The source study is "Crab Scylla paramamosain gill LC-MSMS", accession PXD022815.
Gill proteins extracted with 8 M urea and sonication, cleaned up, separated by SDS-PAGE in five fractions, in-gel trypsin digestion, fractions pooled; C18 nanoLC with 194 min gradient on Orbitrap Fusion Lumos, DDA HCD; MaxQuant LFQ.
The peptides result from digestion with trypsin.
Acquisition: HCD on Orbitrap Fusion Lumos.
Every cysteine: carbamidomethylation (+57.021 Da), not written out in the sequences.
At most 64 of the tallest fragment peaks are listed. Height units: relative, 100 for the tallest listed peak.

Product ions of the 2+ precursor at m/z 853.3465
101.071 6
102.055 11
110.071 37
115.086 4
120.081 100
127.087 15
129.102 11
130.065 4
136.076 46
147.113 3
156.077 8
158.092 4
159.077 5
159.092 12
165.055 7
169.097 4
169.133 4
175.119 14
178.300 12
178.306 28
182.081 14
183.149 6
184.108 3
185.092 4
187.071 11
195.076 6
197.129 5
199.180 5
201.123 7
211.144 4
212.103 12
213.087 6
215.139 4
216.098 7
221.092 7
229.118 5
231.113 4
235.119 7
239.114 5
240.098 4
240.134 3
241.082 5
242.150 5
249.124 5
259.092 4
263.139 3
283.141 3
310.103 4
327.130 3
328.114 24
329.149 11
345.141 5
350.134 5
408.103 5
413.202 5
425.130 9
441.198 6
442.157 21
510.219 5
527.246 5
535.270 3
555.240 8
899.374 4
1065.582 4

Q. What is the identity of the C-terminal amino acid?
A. Y, that is, tyrosine.

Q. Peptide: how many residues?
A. Peptide length = 14 residues.

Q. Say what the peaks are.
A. 182.081 -> y1, 329.149 -> y2, 212.103 -> b2, 327.130 -> b3, 442.157 -> b4, 555.240 -> b5, 899.374 -> b8, 195.076 -> b2-17, 310.103 -> b3-17, 425.130 -> b4-17, 184.108 -> a2, 527.246 -> a5, 328.114 -> int PDD, 345.141 -> int SQE, 350.134 -> int EYG, 441.198 -> int PDDI, 101.071 -> Q immonium, 102.055 -> E immonium, 120.081 -> F immonium, 136.076 -> Y immonium

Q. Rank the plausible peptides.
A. NPDDISQEEYGEFY [99%]

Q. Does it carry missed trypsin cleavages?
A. None present.

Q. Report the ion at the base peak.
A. m/z 120.081 = F immonium; the immonium ion of phenylalanine.

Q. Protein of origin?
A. Heat shock protein 83 (HSP90, H8Y0Y8), residues 290 to 303; the same sequence is also encoded elsewhere (other genes: 3).